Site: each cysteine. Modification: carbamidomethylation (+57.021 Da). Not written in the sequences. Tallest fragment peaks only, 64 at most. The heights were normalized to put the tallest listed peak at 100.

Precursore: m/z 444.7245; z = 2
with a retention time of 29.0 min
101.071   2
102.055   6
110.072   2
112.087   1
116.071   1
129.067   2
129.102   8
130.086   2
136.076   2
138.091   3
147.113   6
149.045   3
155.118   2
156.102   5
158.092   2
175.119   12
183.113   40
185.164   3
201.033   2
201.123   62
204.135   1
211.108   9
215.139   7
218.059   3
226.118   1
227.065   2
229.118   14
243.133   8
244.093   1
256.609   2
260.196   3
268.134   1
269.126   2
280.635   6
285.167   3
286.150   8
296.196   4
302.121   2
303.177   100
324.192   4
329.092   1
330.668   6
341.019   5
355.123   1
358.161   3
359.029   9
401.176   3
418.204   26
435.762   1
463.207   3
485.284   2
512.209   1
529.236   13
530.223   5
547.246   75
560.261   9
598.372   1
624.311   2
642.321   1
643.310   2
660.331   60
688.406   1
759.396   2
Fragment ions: y1 = 175.119, y2 = 303.177, y3 = 418.204, y4 = 547.246, y5 = 660.331, y5++ = 330.668, y6 = 759.396, b2 = 229.118, y1-NH3 = 158.092, y2-H2O = 285.167, y2-NH3 = 286.150, y3-NH3 = 401.176, y4-H2O = 529.236, y4-NH3 = 530.223, y5-H2O = 642.321, y5-NH3 = 643.310, b2-H2O = 211.108, b3-H2O = 324.192, a1 = 102.055, a2 = 201.123, IE-CO internal = 215.139, IE internal = 243.133, DQ internal = 244.093, IED internal = 358.161, Q immonium = 101.071, R-NH3 immonium = 112.087
Sequences that fit:
1. EVIEDQR [98%]
Elemental formula: C36H61N11O15
Calculated mass: 887.4349 Da
Bond coverage: 6 of 6
Measured neutral mass: 887.434 Da
Residues whose order the peaks leave open: none

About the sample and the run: The sample was taken from Mus musculus. Sample details: genotype: wild type; material: kidney; extract: integral membrane fraction (carbonate-extracted); time: adult. Enzymatic digestion was performed using trypsin.